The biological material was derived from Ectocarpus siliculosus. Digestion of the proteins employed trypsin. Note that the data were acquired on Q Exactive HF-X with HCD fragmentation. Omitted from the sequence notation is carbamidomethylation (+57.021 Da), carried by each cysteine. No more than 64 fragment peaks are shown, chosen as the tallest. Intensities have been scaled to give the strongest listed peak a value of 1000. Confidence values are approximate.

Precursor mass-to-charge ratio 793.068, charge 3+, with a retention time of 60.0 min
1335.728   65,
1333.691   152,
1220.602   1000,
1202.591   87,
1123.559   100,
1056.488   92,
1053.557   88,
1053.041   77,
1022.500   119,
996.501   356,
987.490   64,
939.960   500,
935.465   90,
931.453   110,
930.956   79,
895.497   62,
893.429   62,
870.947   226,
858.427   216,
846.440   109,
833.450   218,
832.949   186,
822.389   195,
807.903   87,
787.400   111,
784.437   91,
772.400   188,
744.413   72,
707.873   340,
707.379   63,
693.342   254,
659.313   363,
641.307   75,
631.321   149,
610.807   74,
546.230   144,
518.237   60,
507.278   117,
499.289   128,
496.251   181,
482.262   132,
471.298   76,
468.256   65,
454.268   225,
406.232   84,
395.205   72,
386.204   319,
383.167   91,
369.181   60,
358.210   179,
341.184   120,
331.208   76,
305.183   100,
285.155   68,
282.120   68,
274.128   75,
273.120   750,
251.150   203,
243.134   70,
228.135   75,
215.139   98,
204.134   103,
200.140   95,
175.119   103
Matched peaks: 204.134 y2 +GK, 305.183 y3 +T, 406.232 y4 +T, 507.278 y5 +T, 693.342 y7 +GE, 822.389 y8 +E, 935.465 y9 +L, 1022.500 y10 +S, 1123.559 y11 +T, 1220.602 y12 +P, 610.807 y12(2+), 1333.691 y13 +L, 807.903 y16(2+) +SGH, 858.427 y17(2+) +T, 939.960 y18(2+) +Y, 996.501 y19(2+) +L, 1053.041 y20(2+) +L, 273.120 b3 +TGN, 386.204 b4 +L, 499.289 b5 +L, 1202.591 y12-18, 930.956 y18-18(2+), 931.453 y18-17(2+), 987.490 y19-18(2+), 369.181 b4-17, 482.262 b5-17, 358.210 a4, 787.400 parent-17(3+), 200.140 int(NL-28), 215.139 int(LE-28), 228.135 int(NL), 243.134 int(LE), 251.150 int(HL), 282.120 int(SGH), 285.155 int(GNL), 383.167 int(TSGH), 395.205 int(SGHL)
Potential peptides:
1) TGNLLYTSGHLPTSLEGETTTGK (0.99)
PTMs: none; Theoretical neutral mass: 2376.1809 Da; Share of listed intensity explained: 64%; Bond coverage: 16 of 22; Protein: Translation Initiation Inhibitor (Esi_0066_0076, D8LRH0)